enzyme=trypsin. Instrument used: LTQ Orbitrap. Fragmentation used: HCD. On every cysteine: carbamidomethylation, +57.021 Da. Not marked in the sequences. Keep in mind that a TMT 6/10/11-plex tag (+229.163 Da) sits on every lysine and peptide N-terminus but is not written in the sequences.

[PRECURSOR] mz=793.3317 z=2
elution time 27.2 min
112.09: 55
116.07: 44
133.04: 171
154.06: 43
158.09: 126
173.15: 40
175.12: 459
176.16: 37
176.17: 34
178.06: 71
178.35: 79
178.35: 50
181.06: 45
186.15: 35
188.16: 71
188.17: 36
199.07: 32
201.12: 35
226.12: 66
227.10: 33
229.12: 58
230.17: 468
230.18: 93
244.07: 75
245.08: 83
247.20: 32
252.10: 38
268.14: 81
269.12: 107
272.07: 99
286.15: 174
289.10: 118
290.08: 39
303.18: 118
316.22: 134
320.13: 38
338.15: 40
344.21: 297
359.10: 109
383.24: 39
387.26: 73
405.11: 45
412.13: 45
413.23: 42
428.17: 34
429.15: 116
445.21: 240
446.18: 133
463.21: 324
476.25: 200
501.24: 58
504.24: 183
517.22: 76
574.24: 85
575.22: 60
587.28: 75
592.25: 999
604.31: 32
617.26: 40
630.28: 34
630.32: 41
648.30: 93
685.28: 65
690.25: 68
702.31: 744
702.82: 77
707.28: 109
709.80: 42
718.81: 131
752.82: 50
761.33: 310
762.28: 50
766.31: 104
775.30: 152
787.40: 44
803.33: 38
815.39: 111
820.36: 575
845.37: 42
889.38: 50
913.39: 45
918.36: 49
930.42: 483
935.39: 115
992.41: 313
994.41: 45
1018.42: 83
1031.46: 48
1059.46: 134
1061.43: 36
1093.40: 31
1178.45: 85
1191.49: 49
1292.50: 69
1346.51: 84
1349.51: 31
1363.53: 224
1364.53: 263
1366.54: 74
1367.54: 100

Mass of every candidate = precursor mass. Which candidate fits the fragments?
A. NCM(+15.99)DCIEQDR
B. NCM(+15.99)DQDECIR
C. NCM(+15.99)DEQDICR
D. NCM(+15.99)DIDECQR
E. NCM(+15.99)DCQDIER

The answer is D, NCM(+15.99)DIDECQR. The b and y ion matches total 6 for A, 6 for B, 6 for C, 11 for D and 6 for E.

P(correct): 0.99
Fragment annotation:
  175.12 y1
  303.18 y2
  463.21 y3
  592.25 y4
  707.28 y5
  820.36 y6
  935.39 y7
  344.21 b1
  504.24 b2
  766.31 b4
  994.41 b6
  158.09 y1-NH3
  286.15 y2-NH3
  446.18 y3-NH3
  574.24 y4-H2O
  575.22 y4-NH3
  690.25 y5-NH3
  803.33 y6-NH3
  918.36 y7-NH3
  1018.42 y8-CH4SO
  1178.45 y9-CH4SO
  587.28 b3-CH4SO
  702.31 b4-CH4SO
  815.39 b5-CH4SO
  930.42 b6-CH4SO
  1059.46 b7-CH4SO
  316.22 a1
  476.25 a2
  761.33 parent-CH4SO++
  405.11 int. DEC
  112.09 imm R-NH3
  133.04 imm C(cam)
  230.17 intact tag